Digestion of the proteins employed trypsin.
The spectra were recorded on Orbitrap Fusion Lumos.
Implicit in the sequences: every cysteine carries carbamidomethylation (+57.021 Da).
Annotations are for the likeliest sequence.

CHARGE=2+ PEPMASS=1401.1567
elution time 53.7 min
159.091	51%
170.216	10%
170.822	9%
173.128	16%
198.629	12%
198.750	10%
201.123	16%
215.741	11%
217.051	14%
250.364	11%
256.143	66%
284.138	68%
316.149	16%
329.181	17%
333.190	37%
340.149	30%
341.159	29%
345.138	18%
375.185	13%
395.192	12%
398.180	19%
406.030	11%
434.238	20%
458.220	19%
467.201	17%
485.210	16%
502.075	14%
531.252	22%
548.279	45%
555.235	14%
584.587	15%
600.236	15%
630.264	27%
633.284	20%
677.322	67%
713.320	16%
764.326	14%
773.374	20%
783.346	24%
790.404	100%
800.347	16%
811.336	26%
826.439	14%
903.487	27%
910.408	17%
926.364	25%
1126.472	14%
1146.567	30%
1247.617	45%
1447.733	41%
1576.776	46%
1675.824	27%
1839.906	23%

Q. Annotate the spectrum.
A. 333.190 y2 | 434.238 y3 | 548.279 y4 | 677.322 y5 | 790.404 y6 | 903.487 y7 | 1146.567 y9 | 1247.617 y10 | 1447.733 y12 | 1576.776 y13 | 201.123 b2 | 316.149 b3 | 713.320 b7 | 800.347 b8 | 1126.472 b10 | 531.252 y4-NH3 | 773.374 y6-NH3 | 395.192 b4-H2O | 173.128 a2 | 256.143 PW-CO internal | 284.138 PW internal | 329.181 LTN internal | 341.159 PWG internal | 345.138 TNE internal | 398.180 PWGG internal | 458.220 LTNE internal | 485.210 PWGGS internal | 159.091 immonium W

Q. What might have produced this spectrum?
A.
1. TVDPWGGSYYVESLTNEILENTWK | 0.99